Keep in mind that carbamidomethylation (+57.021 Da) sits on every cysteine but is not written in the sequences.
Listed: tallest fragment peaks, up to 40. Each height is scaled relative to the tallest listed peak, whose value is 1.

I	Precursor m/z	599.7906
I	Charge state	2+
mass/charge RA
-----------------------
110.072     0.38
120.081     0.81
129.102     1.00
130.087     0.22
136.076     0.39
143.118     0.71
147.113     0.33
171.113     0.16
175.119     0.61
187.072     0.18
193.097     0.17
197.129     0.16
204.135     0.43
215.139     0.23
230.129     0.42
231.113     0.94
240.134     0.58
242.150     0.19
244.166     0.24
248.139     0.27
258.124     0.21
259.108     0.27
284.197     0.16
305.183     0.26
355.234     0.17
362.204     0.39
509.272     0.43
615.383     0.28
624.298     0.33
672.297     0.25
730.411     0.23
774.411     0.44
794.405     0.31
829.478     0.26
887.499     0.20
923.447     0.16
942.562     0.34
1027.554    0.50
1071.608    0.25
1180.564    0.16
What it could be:
* QFEGLDFGTGK - 99%
Modifications: none
Chemical formula: C54H79N13O18
Theoretical neutral mass: 1197.5666 Da
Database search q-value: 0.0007
Protein: RNA helicase (LOC118277016, A0A9R0F1P7)
Species: Spodoptera frugiperda
Measured neutral mass: 1197.567 Da
Ions assigned: y1 147.11 | y2 204.14 | y3 305.18 | y4 362.20 | y5 509.27 | y6 624.30 | y8 794.41 | y9 923.45 | y1-H2O 129.10 | y1-NH3 130.09 | b2-H2O 258.12 | b2-NH3 259.11 | b6-H2O 672.30 | a2 248.14 | imm F 120.08

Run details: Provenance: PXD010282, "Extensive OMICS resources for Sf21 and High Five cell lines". Organisms in this study: Spodoptera frugiperda and Trichoplusia ni. The digestion used trypsin. Fragments with a clear isotope pattern were recalculated as singly charged ions.